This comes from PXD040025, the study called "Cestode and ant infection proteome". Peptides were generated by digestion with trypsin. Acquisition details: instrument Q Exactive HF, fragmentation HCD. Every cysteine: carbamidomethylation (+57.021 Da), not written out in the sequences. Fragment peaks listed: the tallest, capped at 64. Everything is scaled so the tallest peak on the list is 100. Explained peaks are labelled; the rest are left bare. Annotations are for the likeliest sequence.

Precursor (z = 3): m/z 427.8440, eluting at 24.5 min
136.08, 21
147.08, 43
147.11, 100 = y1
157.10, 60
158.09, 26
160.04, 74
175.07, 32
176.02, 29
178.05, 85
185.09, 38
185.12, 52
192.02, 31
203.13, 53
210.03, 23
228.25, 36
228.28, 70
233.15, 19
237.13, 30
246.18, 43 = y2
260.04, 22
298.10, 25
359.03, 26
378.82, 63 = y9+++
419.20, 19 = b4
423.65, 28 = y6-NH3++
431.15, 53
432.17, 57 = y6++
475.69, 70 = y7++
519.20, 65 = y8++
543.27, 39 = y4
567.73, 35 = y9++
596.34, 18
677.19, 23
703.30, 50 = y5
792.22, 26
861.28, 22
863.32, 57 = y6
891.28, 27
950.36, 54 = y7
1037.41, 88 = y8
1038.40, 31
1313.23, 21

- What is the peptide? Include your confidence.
  FPSSCCCHVK [very strong]